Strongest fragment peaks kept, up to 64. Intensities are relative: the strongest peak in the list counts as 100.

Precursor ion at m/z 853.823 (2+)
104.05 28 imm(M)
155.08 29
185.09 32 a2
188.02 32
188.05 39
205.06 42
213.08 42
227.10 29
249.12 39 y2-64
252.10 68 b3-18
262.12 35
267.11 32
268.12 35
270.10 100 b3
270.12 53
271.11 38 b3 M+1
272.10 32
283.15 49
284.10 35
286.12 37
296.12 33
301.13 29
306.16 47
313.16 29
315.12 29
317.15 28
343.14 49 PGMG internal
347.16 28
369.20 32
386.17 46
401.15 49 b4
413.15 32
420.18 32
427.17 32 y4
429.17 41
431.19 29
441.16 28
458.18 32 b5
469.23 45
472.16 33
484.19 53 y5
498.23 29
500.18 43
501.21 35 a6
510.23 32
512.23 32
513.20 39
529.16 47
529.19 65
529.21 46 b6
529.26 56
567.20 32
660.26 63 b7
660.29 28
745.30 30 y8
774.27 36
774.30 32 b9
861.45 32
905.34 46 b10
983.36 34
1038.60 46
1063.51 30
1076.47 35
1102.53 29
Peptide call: DPGMGAMGGMGGGM[Oxidation]GGGM[Oxidation]F
Confidence: more likely than not, 70%
Not ruled out: DPGMGAMGGM[Oxidation]GGGMGGGM[Oxidation]F (less likely, 25%)
Positional isomers that this scan does not fully resolve.
Neutral mass: 1705.631 Da

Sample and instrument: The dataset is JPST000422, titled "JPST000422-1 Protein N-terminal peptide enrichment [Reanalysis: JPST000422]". Experimental condition: run type: fraction series; organism: Homo sapiens; strain: HEK293T; material: cells; extract: TrypN digest, SCX salt gradient fractionation; fraction: SCX fraction 3. Digest: trypsin. MS instrument: Orbitrap Fusion Lumos.